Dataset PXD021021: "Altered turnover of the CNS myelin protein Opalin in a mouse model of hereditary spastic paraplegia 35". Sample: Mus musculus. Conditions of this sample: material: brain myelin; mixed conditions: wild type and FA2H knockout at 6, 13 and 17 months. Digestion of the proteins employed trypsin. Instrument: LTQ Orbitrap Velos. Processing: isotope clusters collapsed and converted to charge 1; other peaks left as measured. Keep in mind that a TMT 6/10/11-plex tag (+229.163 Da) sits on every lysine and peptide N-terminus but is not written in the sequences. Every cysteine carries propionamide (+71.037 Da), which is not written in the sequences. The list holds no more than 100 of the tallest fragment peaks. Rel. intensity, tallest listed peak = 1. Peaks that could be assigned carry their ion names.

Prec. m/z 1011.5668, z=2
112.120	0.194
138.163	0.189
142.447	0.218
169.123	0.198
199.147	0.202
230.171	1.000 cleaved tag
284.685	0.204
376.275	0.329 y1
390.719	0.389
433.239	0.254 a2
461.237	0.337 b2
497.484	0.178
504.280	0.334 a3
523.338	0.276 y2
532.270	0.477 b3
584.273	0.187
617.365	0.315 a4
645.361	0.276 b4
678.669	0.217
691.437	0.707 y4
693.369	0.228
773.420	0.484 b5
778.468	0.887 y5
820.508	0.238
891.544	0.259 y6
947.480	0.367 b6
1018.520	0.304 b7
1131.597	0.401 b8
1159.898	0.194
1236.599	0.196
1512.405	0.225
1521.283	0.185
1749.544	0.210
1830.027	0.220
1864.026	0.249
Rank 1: GCALQCAILSPAFK [99%]
Mass error: -0.9 ppm
Explained intensity: 63%
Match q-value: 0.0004
Residues the ladder does not order: G1-C2, P11-A12